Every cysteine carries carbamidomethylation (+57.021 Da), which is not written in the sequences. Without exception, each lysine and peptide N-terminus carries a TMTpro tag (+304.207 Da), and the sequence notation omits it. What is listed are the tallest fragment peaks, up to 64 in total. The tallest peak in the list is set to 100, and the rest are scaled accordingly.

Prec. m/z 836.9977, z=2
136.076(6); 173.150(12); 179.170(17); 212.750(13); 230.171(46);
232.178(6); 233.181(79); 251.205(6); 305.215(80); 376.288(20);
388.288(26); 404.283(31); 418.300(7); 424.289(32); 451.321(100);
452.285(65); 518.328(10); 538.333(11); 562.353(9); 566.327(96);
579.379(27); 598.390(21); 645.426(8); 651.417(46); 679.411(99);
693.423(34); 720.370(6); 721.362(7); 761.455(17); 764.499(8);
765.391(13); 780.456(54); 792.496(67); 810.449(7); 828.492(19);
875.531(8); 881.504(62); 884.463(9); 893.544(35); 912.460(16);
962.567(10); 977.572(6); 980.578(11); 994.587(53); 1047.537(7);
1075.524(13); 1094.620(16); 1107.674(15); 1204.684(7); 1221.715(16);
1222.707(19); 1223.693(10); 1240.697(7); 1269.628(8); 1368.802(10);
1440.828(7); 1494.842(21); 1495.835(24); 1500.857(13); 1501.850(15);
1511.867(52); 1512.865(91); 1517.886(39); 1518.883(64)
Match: FNILTSNQK
Confidence: confident
Chemical formula: C63[13C]14H127N15[15N]4O21
Monoisotopic mass: 1671.9805 Da
Mass error: +0.2 ppm
Cleavages seen: 8 of 8
Organism: Homo sapiens
Residues the ladder does not order: none
Interpreted peaks:
whole tag 305.215
a1 424.289
y1 451.321
b1 452.285
a2 538.333
y2-NH3 562.353
b2 566.327
y2 579.379
a3 651.417
b3 679.411
y3 693.423
a4 764.499
y4 780.456
b4 792.496
precursor-NH3 2+ 828.492
b5-H2O 875.531
y5 881.504
b5 893.544
b6-H2O 962.567
b6 980.578
y6 994.587
b7 1094.620
y7 1107.674
y8 1221.715
Another precursor seems to contribute: VNCSFYFK [z=2] - b2 518.328, y2 598.390, y3 761.455, b4 765.391, b5 912.460, b6 1075.524, y7 1269.628

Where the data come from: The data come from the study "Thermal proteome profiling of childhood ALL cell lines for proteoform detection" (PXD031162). The sample under study is from Homo sapiens. Sample conditions: material: cells; health: childhood B cell precursor acute lymphoblastic leukemia; extract: soluble protein after heat treatment; fraction: 56. Protein cleavage by trypsin. Fragmentation by HCD; spectra measured on Q Exactive HF.